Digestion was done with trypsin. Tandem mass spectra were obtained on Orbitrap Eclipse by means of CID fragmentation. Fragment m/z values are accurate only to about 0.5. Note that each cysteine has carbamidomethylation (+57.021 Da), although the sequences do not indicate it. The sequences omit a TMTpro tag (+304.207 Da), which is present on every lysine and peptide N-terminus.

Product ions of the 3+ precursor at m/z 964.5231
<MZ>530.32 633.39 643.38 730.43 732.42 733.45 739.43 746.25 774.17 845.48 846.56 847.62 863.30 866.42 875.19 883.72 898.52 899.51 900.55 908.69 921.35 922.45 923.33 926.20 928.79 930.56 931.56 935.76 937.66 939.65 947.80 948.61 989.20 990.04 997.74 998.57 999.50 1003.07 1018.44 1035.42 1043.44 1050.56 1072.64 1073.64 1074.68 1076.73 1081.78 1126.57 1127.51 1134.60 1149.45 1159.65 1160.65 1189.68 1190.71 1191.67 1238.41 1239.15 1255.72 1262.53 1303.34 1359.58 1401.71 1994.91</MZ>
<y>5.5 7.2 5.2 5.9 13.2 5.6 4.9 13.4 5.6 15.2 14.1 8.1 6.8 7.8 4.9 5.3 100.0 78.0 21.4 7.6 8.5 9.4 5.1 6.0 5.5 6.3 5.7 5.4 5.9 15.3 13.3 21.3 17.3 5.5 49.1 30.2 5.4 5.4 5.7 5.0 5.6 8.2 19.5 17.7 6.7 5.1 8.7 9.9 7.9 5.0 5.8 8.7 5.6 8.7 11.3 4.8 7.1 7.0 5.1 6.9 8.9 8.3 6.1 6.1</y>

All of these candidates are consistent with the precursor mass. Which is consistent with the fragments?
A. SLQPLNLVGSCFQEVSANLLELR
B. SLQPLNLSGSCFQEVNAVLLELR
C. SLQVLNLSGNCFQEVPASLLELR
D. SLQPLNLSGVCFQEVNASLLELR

Choice C, SLQVLNLSGNCFQEVPASLLELR.

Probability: 99%
Peaks accounted for: 530.32 (y(4)) | 633.39 (b(3)) | 643.38 (y(5)) | 730.43 (y(6)) | 732.42 (b(4)) | 733.45 (b(4) 13C) | 746.25 (b(11)^2) | 845.48 (b(5)) | 898.52 (y(8)) | 947.80 (b(14)^2) | 997.74 (b(15)^2) | 1072.64 (b(7)) | 1081.78 (b(17)^2) | 1126.57 (y(10)) | 1127.51 (y(10) 13C) | 1159.65 (b(8)) | 1160.65 (b(8) 13C) | 1359.58 (b(22)^2) | 1401.71 (y(12))